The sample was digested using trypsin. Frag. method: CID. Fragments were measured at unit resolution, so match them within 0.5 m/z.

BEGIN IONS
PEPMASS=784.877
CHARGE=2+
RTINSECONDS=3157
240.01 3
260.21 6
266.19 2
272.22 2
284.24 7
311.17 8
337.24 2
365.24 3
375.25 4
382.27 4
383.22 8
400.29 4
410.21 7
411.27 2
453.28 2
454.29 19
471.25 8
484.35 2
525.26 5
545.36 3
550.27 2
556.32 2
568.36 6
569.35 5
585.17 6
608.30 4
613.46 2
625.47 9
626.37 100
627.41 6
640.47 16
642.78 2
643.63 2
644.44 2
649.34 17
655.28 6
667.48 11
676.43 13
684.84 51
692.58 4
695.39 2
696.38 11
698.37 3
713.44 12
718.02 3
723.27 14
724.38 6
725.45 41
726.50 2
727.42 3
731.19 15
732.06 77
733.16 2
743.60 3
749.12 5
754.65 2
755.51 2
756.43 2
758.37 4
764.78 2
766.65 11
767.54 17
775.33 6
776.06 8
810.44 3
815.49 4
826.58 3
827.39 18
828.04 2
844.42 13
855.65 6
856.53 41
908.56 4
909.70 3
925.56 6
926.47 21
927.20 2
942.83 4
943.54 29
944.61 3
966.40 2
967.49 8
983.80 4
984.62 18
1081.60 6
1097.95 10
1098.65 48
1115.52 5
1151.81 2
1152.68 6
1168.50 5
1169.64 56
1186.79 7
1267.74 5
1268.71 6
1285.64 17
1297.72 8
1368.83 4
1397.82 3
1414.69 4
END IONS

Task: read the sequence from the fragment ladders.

The precursor sits at m/z 784.877 with charge 2+, so the neutral mass is 1567.739 Da.

y ions read from the C-terminal end; the starting point is water plus a proton (19.018):
y2 284.24: +265.22 = possibly H + K/Q
y? 569.35: +285.11 = possibly E + R, or V + W
y? 626.37: +57.02 = G
y? 725.45: +99.08 = V
y? 856.53: +131.08 = M
y? 984.62: +128.09 = K/Q
y? 1098.65: +114.03 = N
y? 1169.64: +70.99 = A
y? 1297.72: +128.08 = K/Q
MH+ - last y ion: 271.03 = possibly D + R

b ladder (N-terminus first), start = proton (1.007):
b? 272.22: +271.21 = possibly D + R
b? 400.29: +128.07 = K/Q
b? 471.25: +70.96 = A
b? 713.44: +242.19 = possibly E + L/I, or K/Q + N
b? 844.42: +130.98 = M
b? 943.54: +99.12 = V
b? 1115.52: +171.98 = possibly A + T, or D + G
b? 1285.64: +170.12 = possibly A + V, or G + L/I
b? 1414.69: +129.05 = E
The last b ion falls 136.05 short of MH+ minus water, which corresponds to an unresolved gap

b 1115.52 plus y 569.35 differs from the neutral mass plus two protons by 115.12 = D

Sequence with mass gaps: (271.21 Da)(K/Q)AN(K/Q)MVGD(170.12 Da)E(136.05 Da).

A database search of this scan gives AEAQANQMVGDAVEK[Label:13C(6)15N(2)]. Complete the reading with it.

Gap 271.21 -> AEA (271.117)
Gap 170.12 -> AV (170.106)
Gap 136.05 -> K[Label:13C(6)15N(2)] (136.109)
The peptide's calculated mass is 1567.739 Da.

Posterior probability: 0.99
Peaks accounted for: 626.37 y(6), 1169.64 y(11), 684.84 y(13) 2+, 1098.65 y(10), 725.45 y(7), 856.53 y(8), 943.54 b(9), 926.47 b(9)-NH3, 454.29 b(5)-NH3 or y(4), 984.62 y(9), 827.39 b(8)-NH3, 649.34 y(12) 2+, 1285.64 b(13), 640.47 y(12)-H2O 2+, 844.42 b(8), 713.44 b(7), 696.38 b(7)-NH3, 383.22 b(4)-NH3 or y(3), 1297.72 y(12), 471.25 b(5), 967.49 y(9)-NH3, 284.24 y(2), 568.36 b(6)-NH3, 1152.68 y(11)-NH3, 627.41 y(6) M+1, 1268.71 b(13)-NH3, 1081.60 y(10)-NH3, 925.56 b(9)-H2O, 1168.50 b(12)-H2O, 569.35 y(5), 1115.52 b(11), 400.29 b(4), 1414.69 b(14), 382.27 b(4)-H2O, 944.61 b(9) M+1, 726.50 y(7) M+1, 453.28 b(5)-H2O, 695.39 b(7)-H2O, 272.22 b(3), 266.19 y(2)-H2O